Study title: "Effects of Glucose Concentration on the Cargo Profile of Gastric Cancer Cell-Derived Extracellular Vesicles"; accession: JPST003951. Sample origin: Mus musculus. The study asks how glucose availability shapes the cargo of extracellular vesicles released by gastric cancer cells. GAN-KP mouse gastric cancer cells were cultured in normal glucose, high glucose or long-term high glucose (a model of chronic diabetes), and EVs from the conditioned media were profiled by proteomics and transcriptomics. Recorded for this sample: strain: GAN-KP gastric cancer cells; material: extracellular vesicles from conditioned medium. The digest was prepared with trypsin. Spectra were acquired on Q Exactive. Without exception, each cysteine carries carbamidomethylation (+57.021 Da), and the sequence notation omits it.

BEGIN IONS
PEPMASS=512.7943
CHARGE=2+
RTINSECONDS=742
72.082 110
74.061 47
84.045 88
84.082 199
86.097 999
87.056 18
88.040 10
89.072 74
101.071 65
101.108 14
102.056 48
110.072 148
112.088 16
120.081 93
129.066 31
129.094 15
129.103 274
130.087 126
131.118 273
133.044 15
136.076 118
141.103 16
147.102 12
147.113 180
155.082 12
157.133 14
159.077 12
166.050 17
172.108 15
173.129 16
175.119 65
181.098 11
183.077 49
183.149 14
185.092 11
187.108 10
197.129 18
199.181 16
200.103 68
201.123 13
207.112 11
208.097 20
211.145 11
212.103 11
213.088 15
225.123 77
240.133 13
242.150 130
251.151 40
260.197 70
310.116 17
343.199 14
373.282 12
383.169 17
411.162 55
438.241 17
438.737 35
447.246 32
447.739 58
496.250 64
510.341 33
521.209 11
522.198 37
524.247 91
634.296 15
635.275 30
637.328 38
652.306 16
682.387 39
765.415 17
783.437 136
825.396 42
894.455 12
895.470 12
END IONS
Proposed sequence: LQTGDHILK (confident, 99%)
Molecular formula: C45H77N13O14; Share of listed intensity explained: 64%; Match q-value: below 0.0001; Source protein: InaD-like protein (Patj, Q63ZW7); Location: 287-295; Taxon: Mus musculus; Order not shown by the fragments: L1-Q2, G4-D5
Labelled peaks: imm(L/I) 86.097, y1-H2O 129.103, imm(K-NH3) 84.082, y1 147.113, imm(H) 110.072, y7 783.437, b2 242.150, y1-NH3 130.087, imm(Q-NH3) 84.045, b2-NH3 225.123, y2 260.197, imm(Q) 101.071, y8-NH3^2+ 447.739, int(TGDH) 411.162, imm(T) 74.061, int(HI) 251.151, y6 682.387, y4 510.341, y8-H2O^2+ 447.246, b6-NH3 635.275, int(GDH) 310.116, b6 652.306, b6-H2O 634.296, imm(K) 101.108, b3 343.199, y3 373.282, int(TG) 159.077, imm(D) 88.040